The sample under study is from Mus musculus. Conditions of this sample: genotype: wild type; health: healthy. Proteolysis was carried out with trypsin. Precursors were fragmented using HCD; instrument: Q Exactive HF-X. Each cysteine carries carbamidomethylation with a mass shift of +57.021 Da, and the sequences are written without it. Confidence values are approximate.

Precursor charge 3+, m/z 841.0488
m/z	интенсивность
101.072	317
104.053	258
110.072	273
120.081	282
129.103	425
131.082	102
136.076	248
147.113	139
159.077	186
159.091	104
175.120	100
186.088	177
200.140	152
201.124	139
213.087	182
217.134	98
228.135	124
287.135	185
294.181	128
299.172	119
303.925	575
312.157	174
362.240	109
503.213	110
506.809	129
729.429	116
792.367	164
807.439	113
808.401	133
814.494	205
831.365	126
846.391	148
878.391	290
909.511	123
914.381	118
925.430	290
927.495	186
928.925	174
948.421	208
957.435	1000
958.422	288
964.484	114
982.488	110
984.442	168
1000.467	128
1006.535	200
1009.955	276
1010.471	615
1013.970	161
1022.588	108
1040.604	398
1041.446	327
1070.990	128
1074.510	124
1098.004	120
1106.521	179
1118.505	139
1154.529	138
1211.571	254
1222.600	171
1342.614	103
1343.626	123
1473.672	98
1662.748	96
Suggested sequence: TGQTDPFLGMMMGLGGGMDFDSKK
Confidence: fairly high
Modifications: none; Chemical formula: C107H169N27O35S4; Precursor error: +3.5 ppm; Cleavages seen: 10 of 23; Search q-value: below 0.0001; Source protein: NAD-dependent protein deacetylase sirtuin-2 (Sirt2, Q8VDQ8); Position in protein: 290-313
Fragment assignments: y1-H2O 129.10 | immonium Q 101.07 | immonium F 120.08 | y19++ 1009.96 | immonium M 104.05 | y12 1211.57 | b2 159.08 | b3 287.14 | y9 984.44 | y1 147.11 | y16++ 831.37 | y13 13C 1343.63 | b5 503.21 | y3 362.24 | y13 1342.61 | a2 131.08 | y14 1473.67
Apparently also in the isolation window: VKLQELESLIANLGTGDDM[Oxidation]VTDQAFEDRLK [z=4] - y6 807.44 | y8 1006.54 | b9 1040.60 | y10 1222.60